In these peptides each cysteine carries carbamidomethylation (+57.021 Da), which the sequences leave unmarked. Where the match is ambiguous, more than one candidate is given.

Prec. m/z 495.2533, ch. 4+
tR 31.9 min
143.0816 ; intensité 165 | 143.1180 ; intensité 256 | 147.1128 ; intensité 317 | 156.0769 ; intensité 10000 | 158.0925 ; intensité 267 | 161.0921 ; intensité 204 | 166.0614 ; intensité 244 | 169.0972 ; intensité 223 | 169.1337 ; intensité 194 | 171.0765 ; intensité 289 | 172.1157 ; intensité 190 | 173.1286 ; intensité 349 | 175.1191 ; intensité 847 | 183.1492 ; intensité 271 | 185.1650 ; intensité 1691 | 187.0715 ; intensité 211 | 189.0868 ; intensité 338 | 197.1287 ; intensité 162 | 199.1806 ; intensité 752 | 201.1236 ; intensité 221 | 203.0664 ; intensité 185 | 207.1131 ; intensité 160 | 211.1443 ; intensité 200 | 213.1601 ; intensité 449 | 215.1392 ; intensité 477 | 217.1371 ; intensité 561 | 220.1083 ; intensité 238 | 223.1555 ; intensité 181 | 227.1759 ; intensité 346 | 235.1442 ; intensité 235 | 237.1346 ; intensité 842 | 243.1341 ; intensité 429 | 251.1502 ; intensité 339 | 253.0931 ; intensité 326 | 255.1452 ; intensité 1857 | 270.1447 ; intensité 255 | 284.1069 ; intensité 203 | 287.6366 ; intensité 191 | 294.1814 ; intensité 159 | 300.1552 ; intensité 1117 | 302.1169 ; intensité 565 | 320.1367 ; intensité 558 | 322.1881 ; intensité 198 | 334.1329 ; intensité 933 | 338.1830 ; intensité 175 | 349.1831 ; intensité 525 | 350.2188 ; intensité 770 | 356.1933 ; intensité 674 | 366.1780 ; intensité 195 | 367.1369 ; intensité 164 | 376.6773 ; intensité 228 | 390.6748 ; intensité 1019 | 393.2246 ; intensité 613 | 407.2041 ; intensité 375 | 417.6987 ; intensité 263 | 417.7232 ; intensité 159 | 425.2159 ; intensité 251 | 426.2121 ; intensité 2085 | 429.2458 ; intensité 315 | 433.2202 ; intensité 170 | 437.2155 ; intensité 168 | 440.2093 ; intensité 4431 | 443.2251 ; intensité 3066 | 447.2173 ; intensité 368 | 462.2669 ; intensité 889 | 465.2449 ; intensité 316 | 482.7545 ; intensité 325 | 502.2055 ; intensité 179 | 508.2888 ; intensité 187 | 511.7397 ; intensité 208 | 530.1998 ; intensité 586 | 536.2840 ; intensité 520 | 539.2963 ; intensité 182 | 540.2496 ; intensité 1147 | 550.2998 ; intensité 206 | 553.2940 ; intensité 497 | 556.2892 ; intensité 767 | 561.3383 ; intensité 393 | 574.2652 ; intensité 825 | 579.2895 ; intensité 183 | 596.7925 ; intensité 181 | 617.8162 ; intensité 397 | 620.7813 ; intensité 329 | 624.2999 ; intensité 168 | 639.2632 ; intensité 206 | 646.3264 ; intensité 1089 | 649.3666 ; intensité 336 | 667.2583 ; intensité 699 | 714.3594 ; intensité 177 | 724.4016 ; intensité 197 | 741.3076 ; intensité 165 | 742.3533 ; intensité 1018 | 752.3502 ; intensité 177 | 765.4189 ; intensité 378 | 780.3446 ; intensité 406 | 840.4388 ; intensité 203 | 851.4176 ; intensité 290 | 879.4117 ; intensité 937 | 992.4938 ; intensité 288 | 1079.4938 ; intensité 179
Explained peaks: y1 +H 156.0769 | y2 +V 255.1452 | y3 +T 356.1933 | y4 +S 443.2251 | y5 +M 574.2652 | y5 2+ 287.6366 | y8 2+ +EGL 437.2155 | y10 2+ +II 550.2998 | b2 +VI 213.1601 | b3 +H 350.2188 | b4 +D 465.2449 | b5 +N 579.2895 | b6 +Y 742.3533 | b7 +H 879.4117 | b7 2+ 440.2093 | b8 +I 992.4938 | b9 2+ +I 553.2940 | b10 2+ +E 617.8162 | b11 2+ +G 646.3264 | y2-H2O 237.1346 | y3-H2O 338.1830 | y4-H2O 425.2159 | a2 185.1650 | a6 714.3594 | a7 851.4176 | ST-CO internal 161.0921 | ST-H2O internal 171.0765 | TV-CO internal 173.1286 | EG internal 187.0715 | ST internal 189.0868 | II-CO internal 199.1806 | TV internal 201.1236 | IE-CO internal 215.1392 | IH-CO internal 223.1555 | II internal 227.1759 | IE internal 243.1341 | IH internal 251.1502 | HD internal 253.0931 | IEG internal 300.1552 | IHD internal 366.1780 | HDN internal 367.1369 | HDNY internal 530.1998
ID: VIHDNYHIIEGLMSTVH
Estimated probability: 0.99
Elemental formula: C88H136N24O26S; Calculated mass: 1976.9778 Da; Precursor error: +3.2 ppm; Share of listed intensity explained: 63%; Cleavages seen: 15 of 16; Measured neutral mass: 1976.984 Da; Specificity: one end was not made by the enzyme

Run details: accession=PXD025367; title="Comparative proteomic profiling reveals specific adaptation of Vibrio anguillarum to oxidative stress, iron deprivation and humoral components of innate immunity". The study examines how the fish pathogen Vibrio anguillarum adapts its proteome to conditions mimicking vibriosis: growth phase, oxidative stress, iron limitation and exposure to salmon serum (complement). Cell pellets and secretomes were profiled by label-free proteomics. The sample: organism: Vibrio anguillarum. Protease for the digest: trypsin. Recorded with HCD fragmentation (instrument: Q Exactive).